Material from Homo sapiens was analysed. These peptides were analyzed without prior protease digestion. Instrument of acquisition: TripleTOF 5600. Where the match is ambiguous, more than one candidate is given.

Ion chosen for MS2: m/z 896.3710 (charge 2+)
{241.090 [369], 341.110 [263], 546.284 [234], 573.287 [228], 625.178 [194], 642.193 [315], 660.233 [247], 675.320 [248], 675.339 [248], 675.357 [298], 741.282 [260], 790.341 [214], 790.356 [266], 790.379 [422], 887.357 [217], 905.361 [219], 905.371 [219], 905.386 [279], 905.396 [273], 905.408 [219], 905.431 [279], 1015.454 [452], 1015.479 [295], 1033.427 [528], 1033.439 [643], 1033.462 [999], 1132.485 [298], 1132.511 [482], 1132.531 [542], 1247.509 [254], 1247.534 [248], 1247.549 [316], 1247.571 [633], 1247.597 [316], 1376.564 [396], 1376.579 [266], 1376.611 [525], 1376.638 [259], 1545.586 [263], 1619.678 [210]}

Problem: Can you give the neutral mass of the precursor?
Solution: That works out to 1790.727 Da: (m/z − 1.00728) × 2.

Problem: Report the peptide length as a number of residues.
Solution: Number of residues: 16.

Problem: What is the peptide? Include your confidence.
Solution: GDGGEEDVQDDEEREL (90%)

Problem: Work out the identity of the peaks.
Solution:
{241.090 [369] unknown, 341.110 [263] unknown, 546.284 [234] y4, 573.287 [228] unknown, 625.178 [194] unknown, 642.193 [315] b7-H2O, 660.233 [247] unknown, 675.320 [248] unknown, 675.339 [248] y5, 675.357 [298] unknown, 741.282 [260] b8-H2O, 790.341 [214] unknown, 790.356 [266] y6, 790.379 [422] unknown, 887.357 [217] b9, 905.361 [219] unknown, 905.371 [219] unknown, 905.386 [279] y7, 905.396 [273] unknown, 905.408 [219] unknown, 905.431 [279] unknown, 1015.454 [452] y8-H2O, 1015.479 [295] unknown, 1033.427 [528] unknown, 1033.439 [643] y8, 1033.462 [999] unknown, 1132.485 [298] unknown, 1132.511 [482] y9, 1132.531 [542] unknown, 1247.509 [254] unknown, 1247.534 [248] y10, 1247.549 [316] unknown, 1247.571 [633] unknown, 1247.597 [316] unknown, 1376.564 [396] unknown, 1376.579 [266] y11, 1376.611 [525] unknown, 1376.638 [259] unknown, 1545.586 [263] y13-NH3, 1619.678 [210] y14}